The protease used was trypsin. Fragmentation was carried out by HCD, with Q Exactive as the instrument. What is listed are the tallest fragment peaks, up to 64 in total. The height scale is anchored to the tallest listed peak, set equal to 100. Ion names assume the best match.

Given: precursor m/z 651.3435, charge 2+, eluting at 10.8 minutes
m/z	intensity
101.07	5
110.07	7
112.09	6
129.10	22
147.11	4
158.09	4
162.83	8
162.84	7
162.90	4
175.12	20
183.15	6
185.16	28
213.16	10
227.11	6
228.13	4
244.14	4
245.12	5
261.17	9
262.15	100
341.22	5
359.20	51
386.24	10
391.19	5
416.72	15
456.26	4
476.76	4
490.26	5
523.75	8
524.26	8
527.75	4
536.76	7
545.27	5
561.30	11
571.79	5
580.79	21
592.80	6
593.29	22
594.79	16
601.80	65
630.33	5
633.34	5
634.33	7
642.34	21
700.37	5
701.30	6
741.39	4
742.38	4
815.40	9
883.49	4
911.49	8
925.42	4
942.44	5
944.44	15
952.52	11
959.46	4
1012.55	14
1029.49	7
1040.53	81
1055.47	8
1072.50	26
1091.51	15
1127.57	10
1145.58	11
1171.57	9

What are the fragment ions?
y1 (175.12); y2 (262.15); y3 (391.19); y4 (490.26); y5 (561.30); y6++ (359.20); y7++ (416.72); y9++ (545.27); b2 (213.16); b3 (341.22); b6 (741.39); b8 (911.49); b8++ (456.26); b9 (1040.53); b10 (1127.57); y1-NH3 (158.09); y2-H2O (244.14); y2-NH3 (245.12); y6-NH3 (700.37); y7-NH3 (815.40); y8-NH3 (944.44); y9-NH3 (1072.50); y9-NH3++ (536.76); y10-NH3 (1171.57); a2 (185.16); a8 (883.49); a9 (1012.55); precursor-H2O++ (642.34); internal VQ (228.13); Imm-Q (101.07); Imm-R-NH3 (112.09)

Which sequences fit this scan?
IVQEDRAVESR
Confidence in the match: 99%
Alternative assignments: none close

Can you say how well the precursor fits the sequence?
Calc. m/z 651.3440, error -0.8 ppm.

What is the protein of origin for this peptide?
Cytoplasmic dynein 1 heavy chain 1 (DYNC1H1, Q14204), residues 1243 to 1253.

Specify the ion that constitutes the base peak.
You are looking at y2 at m/z 262.15, which corresponds to the last 2 residues (SR), charge 1+.